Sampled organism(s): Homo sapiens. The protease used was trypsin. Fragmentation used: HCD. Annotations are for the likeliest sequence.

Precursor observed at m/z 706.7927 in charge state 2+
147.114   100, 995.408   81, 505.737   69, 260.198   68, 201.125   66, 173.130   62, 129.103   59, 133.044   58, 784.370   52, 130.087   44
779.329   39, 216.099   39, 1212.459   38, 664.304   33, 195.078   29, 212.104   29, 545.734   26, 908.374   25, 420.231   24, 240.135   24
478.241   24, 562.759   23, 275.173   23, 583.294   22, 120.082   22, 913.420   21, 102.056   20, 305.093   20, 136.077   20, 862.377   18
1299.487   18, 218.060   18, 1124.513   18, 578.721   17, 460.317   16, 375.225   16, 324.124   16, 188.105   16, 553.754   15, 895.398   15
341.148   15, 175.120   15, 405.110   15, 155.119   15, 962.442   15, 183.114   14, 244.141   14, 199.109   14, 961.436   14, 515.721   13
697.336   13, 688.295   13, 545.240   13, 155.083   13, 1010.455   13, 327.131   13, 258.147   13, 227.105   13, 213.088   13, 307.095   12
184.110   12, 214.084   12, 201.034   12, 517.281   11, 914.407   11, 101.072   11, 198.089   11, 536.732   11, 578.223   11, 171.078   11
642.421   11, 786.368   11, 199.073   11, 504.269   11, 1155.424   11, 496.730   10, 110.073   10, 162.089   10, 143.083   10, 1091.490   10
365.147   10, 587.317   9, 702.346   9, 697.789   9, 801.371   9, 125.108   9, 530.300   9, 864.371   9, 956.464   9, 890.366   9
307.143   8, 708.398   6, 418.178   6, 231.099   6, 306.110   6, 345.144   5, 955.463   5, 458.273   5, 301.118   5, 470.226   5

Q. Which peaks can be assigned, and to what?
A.
147.114  y1 +K
260.198  y2 +L
375.225  y3 +D
504.269  y4 +E
664.304  y5 +C[Carbamidomethyl]
779.329  y6 +D
908.374  y7 +Q[Deamidated]
995.408  y8 +S
578.223  y9++ +C[Carbamidomethyl]
1212.459  y10 +G
1299.487  y11 +S
201.125  b2 +LS
258.147  b3 +G
418.178  b4 +C[Carbamidomethyl]
129.103  y1-H2O
130.087  y1-NH3
890.366  y7-H2O
183.114  b2-H2O
240.135  b3-H2O
173.130  a2
697.789  precursor-H2O++
305.093  int(SGC[Carbamidomethyl])
405.110  int(Q[Deamidated]DC[Carbamidomethyl])
102.056  Imm-E
133.044  Imm-C(cam)

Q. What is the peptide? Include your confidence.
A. {"LSGC[Carbamidomethyl]SQ[Deamidated]DC[Carbamidomethyl]EDLK": "99%"}

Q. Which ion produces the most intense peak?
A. The ion y1 accounts for m/z 147.114: the last residue (K), charge 1+.

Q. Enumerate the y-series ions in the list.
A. y1, y2, y3, y4, y5, y6, y7, y8, y9, y10 and y11.